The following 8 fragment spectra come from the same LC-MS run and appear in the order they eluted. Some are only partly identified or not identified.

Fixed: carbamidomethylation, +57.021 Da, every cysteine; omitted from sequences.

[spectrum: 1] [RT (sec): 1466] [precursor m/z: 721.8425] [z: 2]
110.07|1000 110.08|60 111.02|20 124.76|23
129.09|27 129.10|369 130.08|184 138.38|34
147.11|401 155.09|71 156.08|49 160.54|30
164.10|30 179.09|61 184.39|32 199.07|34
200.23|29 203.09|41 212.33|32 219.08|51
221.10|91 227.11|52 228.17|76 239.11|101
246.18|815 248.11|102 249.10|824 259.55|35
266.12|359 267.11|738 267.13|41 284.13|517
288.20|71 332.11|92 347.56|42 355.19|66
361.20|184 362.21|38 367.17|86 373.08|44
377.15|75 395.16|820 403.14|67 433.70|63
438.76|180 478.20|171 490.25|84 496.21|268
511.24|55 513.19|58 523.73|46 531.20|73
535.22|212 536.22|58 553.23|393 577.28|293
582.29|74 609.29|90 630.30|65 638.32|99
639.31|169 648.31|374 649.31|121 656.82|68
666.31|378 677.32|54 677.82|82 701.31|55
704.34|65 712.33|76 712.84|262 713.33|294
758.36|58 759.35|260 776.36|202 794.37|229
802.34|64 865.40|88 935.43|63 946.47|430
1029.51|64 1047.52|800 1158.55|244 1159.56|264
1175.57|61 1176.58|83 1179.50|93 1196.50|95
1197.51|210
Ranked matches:
- [+43.0058]-SHQTGIQASEDVK - 0.99
Modified residues: carbamylation on the N-terminus; Bonds covered: 11 of 12
Fragment annotation:
147.11	y1
246.18	y2
361.20	y3
490.25	y4
577.28	y5
648.31	y6
776.36	y7
946.47	y9
1047.52	y10
1175.57	y11
656.82	y12^2
433.70	b8^2
1197.51	b11
129.10	y1-H2O
130.08	y1-NH3
228.17	y2-H2O
630.30	y6-H2O
758.36	y7-H2O
759.35	y7-NH3
1029.51	y10-H2O
1158.55	y11-NH3
536.22	b5-H2O
935.43	b9-H2O
1179.50	b11-H2O
712.84	precursor-H2O^2
713.33	precursor-NH3^2
266.12	int(HQ)
332.11	int(SED)
367.17	int(HQT)
403.14	int(ASED)
110.07	imm H
1159.56	y11-NH3+i
1176.58	y11+i

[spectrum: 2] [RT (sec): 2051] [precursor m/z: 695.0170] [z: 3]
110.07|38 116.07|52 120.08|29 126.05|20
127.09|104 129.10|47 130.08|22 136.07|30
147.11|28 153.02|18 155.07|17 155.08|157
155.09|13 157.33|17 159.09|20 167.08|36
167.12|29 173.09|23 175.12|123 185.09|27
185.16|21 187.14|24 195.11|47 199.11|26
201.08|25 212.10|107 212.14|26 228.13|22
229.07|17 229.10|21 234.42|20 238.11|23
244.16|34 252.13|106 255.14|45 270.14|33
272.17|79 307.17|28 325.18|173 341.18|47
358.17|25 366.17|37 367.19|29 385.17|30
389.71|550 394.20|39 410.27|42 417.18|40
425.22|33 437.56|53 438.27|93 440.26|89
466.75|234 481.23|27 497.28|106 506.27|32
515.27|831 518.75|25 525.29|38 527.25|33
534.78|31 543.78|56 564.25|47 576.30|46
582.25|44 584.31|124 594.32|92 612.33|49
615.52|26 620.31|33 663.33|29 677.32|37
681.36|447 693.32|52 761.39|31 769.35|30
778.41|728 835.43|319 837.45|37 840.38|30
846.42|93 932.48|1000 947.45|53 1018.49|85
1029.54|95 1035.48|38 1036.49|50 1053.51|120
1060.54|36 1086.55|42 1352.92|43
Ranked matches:
- LPNLSSPSAEGPPGPPSGPAPR picked at isotope +1 - 0.90
Modified residues: none; Bonds covered: 15 of 21
Fragment annotation:
175.12	y1
272.17	y2
440.26	y4
497.28	y5
584.31	y6
681.36	y7
341.18	y7^2
778.41	y8
389.71	y8^2
835.43	y9
932.48	y10
466.75	y10^2
1029.54	y11
515.27	y11^2
1086.55	y12
543.78	y12^2
325.18	b3
438.27	b4
525.29	b5
612.33	b6
1053.51	b11
255.14	y2-NH3
761.39	y8-NH3
506.27	y11-H2O^2
534.78	y12-H2O^2
307.17	b3-H2O
594.32	b6-H2O
1036.49	b11-NH3
410.27	a4
127.09	int(GP-CO)
155.08	int(GP)
167.08	int(SP-H2O)
167.12	int(PP-CO)
173.09	int(AE-CO)
185.09	int(SP)
195.11	int(PP)
201.08	int(AE)
212.10	int(PN)
228.13	int(NL)
252.13	int(GPP)

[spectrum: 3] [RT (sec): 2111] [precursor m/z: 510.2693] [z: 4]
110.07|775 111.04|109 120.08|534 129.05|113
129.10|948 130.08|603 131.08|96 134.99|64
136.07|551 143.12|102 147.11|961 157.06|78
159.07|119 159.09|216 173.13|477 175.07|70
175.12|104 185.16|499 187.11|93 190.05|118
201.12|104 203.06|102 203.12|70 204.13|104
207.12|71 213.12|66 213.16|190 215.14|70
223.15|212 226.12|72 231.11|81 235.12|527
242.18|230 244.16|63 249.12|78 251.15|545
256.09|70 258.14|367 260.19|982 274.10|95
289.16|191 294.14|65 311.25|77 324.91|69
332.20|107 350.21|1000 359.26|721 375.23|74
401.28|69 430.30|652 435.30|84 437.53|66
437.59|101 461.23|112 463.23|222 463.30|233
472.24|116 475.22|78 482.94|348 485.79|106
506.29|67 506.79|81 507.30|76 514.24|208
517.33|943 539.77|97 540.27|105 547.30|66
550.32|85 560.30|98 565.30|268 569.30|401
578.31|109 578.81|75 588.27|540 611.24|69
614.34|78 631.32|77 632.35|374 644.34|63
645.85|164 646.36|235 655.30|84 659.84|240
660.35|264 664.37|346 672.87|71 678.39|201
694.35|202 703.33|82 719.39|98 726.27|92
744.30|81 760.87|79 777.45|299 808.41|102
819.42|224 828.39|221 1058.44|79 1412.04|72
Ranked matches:
- VIHLSNLPHSGYSDSAVLK picked at isotope +1 - 0.90
Modified residues: none; Bonds covered: 15 of 18
Fragment annotation:
147.11	y1
260.19	y2
359.26	y3
430.30	y4
517.33	y5
632.35	y6
719.39	y7
213.16	b2
350.21	b3
463.30	b4
550.32	b5
664.37	b6
777.45	b7
506.29	b9^2
578.31	b11^2
659.84	b12^2
760.87	b14^2
129.10	y1-H2O
130.08	y1-NH3
242.18	y2-H2O
614.34	y6-H2O
461.23	y9-H2O^2
332.20	b3-H2O
646.36	b6-H2O
694.35	b13-H2O^2
185.16	a2
435.30	a4
131.08	int(SA-CO)
159.07	int(SA)
173.13	int(LS-CO)
175.07	int(SD-CO)
201.12	int(LS)
203.06	int(SD)
207.12	int(PH-CO)
223.15	int(IH-CO)
235.12	int(PH)
251.15	int(IH)
256.09	int(DSA-H2O)
258.14	int(SAV)
274.10	int(DSA)
110.07	imm H
136.07	imm Y
506.79	b9^2+i
660.35	b12^2+i

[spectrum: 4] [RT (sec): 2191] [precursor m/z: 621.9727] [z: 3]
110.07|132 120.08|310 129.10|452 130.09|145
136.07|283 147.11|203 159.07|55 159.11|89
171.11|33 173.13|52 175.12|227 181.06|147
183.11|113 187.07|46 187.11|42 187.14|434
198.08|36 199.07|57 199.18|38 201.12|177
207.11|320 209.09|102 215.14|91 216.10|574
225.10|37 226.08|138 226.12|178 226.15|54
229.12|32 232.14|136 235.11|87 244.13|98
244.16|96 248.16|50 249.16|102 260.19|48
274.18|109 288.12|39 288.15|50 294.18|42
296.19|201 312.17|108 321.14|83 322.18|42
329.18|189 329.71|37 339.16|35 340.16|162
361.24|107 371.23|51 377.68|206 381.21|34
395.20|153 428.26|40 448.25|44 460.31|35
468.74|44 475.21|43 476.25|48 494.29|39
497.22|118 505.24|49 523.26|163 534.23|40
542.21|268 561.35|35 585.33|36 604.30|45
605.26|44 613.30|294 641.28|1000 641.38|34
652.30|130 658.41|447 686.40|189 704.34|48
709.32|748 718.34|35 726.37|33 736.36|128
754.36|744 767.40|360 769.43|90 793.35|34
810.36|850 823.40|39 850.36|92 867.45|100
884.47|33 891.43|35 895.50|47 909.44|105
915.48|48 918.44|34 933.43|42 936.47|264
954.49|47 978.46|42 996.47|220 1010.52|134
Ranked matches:
- HSSTEVLLSVTGEQYGR picked at isotope +1 - 0.90
Modified residues: none; Bonds covered: 13 of 16
Fragment annotation:
175.12	y1
232.14	y2
395.20	y3
523.26	y4
652.30	y5
709.32	y6
810.36	y7
909.44	y8
996.47	y9
225.10	b2
542.21	b5
641.28	b6
321.14	b6^2
754.36	b7
377.68	b7^2
867.45	b8
954.49	b9
891.43	y8-H2O
978.46	y9-H2O
767.40	y14-H2O^2
198.08	b4-H2O^2
736.36	b7-H2O
936.47	b9-H2O
468.74	b9-H2O^2
726.37	a7
159.07	int(TG)
159.11	int(SV-CO)
173.13	int(LS-CO)
183.11	int(LS-H2O)
187.07	int(GE)
187.11	int(SV)
201.12	int(LS)
229.12	int(EV)
288.12	int(TGE)
288.15	int(SVT)
110.07	imm H
136.07	imm Y

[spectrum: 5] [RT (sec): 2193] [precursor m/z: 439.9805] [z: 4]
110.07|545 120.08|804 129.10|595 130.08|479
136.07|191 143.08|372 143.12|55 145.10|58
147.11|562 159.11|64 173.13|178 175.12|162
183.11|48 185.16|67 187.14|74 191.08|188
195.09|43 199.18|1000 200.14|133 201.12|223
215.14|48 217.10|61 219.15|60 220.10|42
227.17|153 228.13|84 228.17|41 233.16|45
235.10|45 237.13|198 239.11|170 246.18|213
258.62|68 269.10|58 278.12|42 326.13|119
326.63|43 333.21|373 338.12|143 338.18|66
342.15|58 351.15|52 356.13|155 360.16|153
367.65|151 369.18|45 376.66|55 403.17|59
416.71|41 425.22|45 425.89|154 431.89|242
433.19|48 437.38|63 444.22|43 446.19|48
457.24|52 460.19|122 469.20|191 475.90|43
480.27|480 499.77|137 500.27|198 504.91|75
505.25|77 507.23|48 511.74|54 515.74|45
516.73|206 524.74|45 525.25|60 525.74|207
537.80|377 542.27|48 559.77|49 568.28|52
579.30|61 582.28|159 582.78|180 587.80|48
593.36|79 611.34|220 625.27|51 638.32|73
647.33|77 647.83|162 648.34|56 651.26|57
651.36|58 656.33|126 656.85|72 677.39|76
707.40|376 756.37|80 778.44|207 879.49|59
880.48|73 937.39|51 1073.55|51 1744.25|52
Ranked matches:
- LLSMHTGHTANIFSVK picked at isotope +1 - 0.90
Modified residues: none; Bonds covered: 9 of 15
Fragment annotation:
147.11	y1
246.18	y2
333.21	y3
480.27	y4
593.36	y5
707.40	y6
778.44	y7
879.49	y8
227.17	b2
525.25	b10^2
582.28	b11^2
129.10	y1-H2O
130.08	y1-NH3
228.17	y2-H2O
499.77	y9-H2O^2
579.30	y11-NH3^2
647.33	y12-H2O^2
647.83	y12-NH3^2
756.37	y14-H2O^2
199.18	a2
173.13	int(LS-CO)
183.11	int(LS-H2O)
195.09	int(GH)
200.14	int(NI-CO)
201.12	int(LS)
217.10	int(FS-H2O)
228.13	int(NI)
235.10	int(FS)
239.11	int(HT)
269.10	int(MH)
338.12	int(SMH-H2O)
356.13	int(SMH)
110.07	imm H
120.08	imm F
500.27	y9-H2O^2+i
582.78	b11^2+i

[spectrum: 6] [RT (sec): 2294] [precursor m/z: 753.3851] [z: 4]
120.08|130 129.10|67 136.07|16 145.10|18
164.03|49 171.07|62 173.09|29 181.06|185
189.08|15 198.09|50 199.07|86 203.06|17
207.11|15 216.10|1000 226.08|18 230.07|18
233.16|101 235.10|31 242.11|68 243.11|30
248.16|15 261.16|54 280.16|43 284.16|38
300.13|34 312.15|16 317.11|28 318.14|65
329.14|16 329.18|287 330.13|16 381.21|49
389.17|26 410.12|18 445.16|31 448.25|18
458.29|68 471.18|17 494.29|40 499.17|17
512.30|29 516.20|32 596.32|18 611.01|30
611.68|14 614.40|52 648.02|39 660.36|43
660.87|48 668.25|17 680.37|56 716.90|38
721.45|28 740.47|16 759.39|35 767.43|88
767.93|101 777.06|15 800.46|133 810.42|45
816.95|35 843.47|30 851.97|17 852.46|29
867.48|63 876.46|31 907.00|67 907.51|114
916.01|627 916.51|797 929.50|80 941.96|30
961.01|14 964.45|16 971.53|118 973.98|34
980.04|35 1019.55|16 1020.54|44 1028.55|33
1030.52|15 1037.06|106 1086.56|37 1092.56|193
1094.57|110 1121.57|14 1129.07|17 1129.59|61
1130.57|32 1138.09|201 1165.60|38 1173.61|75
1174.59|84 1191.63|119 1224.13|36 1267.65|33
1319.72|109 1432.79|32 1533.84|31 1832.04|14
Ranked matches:
- SQIFSTASDNQPTVTIKVYEGERPLTK picked at isotope +1 - 0.90
Modified residues: none; Bonds covered: 22 of 26
Fragment annotation:
248.16	y2
458.29	y4
614.40	y5
800.46	y7
929.50	y8
1092.56	y9
1191.63	y10
596.32	y10^2
1319.72	y11
660.36	y11^2
1432.79	y12
716.90	y12^2
1533.84	y13
767.43	y13^2
816.95	y14^2
867.48	y15^2
916.01	y16^2
611.01	y16^3
980.04	y17^2
1037.06	y18^2
1094.57	y19^2
1138.09	y20^2
1173.61	y21^2
1224.13	y22^2
1267.65	y23^2
216.10	b2
329.18	b3
129.10	y1-H2O
1174.59	y10-NH3
907.00	y16-H2O^2
971.53	y17-NH3^2
1028.55	y18-NH3^2
1129.07	y20-H2O^2
198.09	b2-H2O
199.07	b2-NH3
312.15	b3-NH3
145.10	int(TA-CO)
171.07	int(ST-H2O)
173.09	int(TA)
189.08	int(ST)
203.06	int(SD)
207.11	int(FS-CO)
230.07	int(DN)
233.16	int(IF-CO)
235.10	int(FS)
243.11	int(NQ)
261.16	int(IF)
317.11	int(SDN)
445.16	int(SDNQ)
512.30	int(PTVTI)
120.08	imm F
136.07	imm Y
660.87	y11^2+i
767.93	y13^2+i
907.51	y16-H2O^2+i
916.51	y16^2+i

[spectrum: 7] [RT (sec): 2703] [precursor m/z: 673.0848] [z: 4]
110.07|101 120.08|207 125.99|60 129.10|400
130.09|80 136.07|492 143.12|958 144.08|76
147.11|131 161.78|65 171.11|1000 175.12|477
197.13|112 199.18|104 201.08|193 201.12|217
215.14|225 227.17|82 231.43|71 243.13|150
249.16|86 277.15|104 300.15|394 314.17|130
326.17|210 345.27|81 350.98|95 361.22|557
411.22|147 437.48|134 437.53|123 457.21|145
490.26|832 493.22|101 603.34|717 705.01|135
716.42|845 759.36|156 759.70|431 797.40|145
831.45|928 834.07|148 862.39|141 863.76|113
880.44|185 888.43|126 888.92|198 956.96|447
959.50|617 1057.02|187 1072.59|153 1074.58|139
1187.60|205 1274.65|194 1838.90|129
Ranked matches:
- VAELYSIHNSGDKSDIQDLLESVR picked at isotope +1 - 0.80
- VAELYSIHN[+0.9840]SGDKSDIQDLLESVR - 0.10
Fragment annotation under the best match:
175.12	y1
361.22	y3
490.26	y4
603.34	y5
716.42	y6
831.45	y7
959.50	y8
1072.59	y9
1274.65	y11
888.43	y16^2
956.96	y17^2
1057.02	y19^2
705.01	y19^3
863.76	y23^3
171.11	b2
300.15	b3
143.12	a2
199.18	int(LL-CO)
201.08	int(AE)
201.12	int(SI)
215.14	int(EL-CO)
227.17	int(LL)
243.13	int(EL)
249.16	int(LY-CO)
277.15	int(LY)
314.17	int(AEL)
493.22	int(ELYS)
110.07	imm H
136.07	imm Y

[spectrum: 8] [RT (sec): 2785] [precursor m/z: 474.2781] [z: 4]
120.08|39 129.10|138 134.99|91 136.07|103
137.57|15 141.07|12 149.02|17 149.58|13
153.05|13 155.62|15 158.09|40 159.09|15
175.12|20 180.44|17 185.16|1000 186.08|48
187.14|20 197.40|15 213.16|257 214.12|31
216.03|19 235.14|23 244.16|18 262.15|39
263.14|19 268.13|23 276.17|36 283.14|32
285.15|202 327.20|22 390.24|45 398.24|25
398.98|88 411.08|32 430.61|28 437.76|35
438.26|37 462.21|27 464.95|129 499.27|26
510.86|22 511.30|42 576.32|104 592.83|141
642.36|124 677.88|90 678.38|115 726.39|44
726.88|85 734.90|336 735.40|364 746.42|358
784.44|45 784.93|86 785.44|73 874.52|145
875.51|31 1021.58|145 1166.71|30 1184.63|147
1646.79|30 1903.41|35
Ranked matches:
- LVLVN[+0.9840]AVYFKGLWKSR - 0.90
- LVLVNAVYFKGLWKSR picked at isotope +1 - 0.10
Modified residues: deamidation on N5; Bonds covered: 13 of 15
Fragment annotation under the best match:
175.12	y1
262.15	y2
390.24	y3
576.32	y4
746.42	y6
874.52	y7
437.76	y7^2
1021.58	y8
511.30	y8^2
1184.63	y9
592.83	y9^2
642.36	y10^2
677.88	y11^2
735.40	y12^2
784.93	y13^2
213.16	b2
158.09	y1-NH3
726.39	y12-H2O^2
726.88	y12-NH3^2
185.16	a2
235.14	int(VY-CO)
263.14	int(VY)
276.17	int(FK)
120.08	imm F
136.07	imm Y
159.09	imm W
438.26	y7^2+i
678.38	y11^2+i

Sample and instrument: Taxon: Homo sapiens. The protease here was trypsin. The fragmentation method was HCD.